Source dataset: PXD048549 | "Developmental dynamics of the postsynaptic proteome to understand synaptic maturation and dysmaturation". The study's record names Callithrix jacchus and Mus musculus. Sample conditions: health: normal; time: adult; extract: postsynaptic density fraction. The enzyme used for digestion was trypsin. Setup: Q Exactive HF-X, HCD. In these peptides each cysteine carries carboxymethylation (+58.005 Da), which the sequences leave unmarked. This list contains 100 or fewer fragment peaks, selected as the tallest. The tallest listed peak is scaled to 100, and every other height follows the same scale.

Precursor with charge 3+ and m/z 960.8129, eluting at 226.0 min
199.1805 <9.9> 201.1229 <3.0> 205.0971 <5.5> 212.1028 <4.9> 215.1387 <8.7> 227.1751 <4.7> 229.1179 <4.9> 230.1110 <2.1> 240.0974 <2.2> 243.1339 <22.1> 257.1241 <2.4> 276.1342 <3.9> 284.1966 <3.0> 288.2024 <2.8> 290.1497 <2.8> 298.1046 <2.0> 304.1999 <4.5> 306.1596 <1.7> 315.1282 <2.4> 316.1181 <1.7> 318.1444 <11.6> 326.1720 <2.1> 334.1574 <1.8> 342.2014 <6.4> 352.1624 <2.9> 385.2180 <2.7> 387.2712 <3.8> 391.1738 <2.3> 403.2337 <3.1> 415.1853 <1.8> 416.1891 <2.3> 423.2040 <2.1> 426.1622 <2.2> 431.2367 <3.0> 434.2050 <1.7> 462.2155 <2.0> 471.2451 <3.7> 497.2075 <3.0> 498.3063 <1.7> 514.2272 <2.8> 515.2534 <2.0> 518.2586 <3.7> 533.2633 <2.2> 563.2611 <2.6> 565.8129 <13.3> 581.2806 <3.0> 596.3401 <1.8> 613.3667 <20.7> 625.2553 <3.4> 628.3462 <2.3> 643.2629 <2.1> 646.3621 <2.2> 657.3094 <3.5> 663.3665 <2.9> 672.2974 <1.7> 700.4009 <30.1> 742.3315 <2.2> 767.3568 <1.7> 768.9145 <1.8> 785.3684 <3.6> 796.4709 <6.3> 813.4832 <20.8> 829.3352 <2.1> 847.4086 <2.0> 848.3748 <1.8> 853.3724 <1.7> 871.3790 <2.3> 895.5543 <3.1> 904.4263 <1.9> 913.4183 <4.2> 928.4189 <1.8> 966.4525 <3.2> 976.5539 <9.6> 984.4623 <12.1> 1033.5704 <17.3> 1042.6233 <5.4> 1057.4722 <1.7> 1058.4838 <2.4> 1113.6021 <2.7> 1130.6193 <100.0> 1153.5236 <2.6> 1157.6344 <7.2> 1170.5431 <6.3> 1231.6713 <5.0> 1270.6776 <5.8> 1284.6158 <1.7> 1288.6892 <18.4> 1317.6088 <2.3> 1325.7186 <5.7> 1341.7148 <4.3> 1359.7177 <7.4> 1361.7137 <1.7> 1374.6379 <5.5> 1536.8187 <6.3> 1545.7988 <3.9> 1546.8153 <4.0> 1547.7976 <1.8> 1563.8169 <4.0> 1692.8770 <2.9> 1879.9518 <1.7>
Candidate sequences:
1) IEVEGEQQAWFGFAGTPGYLSPEVLR (prob. 99%)
Chemical formula: C133H194N32O40
Calculated monoisotopic mass: 2879.4130 Da
Precursor mass error: +1.3 ppm
Share of listed intensity explained: 74%
Bond coverage: 21 of 25
Observed mass: 2879.417 Da
Cleavage: one end was not made by the enzyme
Fragment assignments: internal LS 201.1229; internal FG 205.0971; a(2) 215.1387; internal EV 229.1179; b(2) 243.1339; internal QQ 257.1241; internal GFA 276.1342; y(2) 288.2024; internal WF-CO 306.1596; internal GEQ 315.1282; internal PGY 318.1444; internal PEV 326.1720; internal WF 334.1574; b(3) 342.2014; y(3) 387.2712; internal WFG 391.1738; internal EVEG 415.1853; internal FGFA 423.2040; internal AWFG 462.2155; b(4) 471.2451; y(4)-H2O 498.3063; internal PGYLS 518.2586; y(10)++ 565.8129; y(5)-NH3 596.3401; y(5) 613.3667; b(6) 657.3094; y(6) 700.4009; b(7)-H2O 767.3568; b(7) 785.3684; y(7) 813.4832; b(8) 913.4183; b(9)-H2O 966.4525; y(8) 976.5539; b(9) 984.4623; y(9) 1033.5704; y(10)-NH3 1113.6021; y(10) 1130.6193; b(10)-NH3 1153.5236; b(10) 1170.5431; y(11) 1231.6713; y(12)-H2O 1270.6776; y(12) 1288.6892; b(11) 1317.6088; y(13)-H2O 1341.7148; y(13) 1359.7177; b(12) 1374.6379; y(15)-H2O 1545.7988; y(15)-H2O M+1 1546.8153; y(15) 1563.8169; y(16)-H2O 1692.8770; y(17)-NH3 1879.9518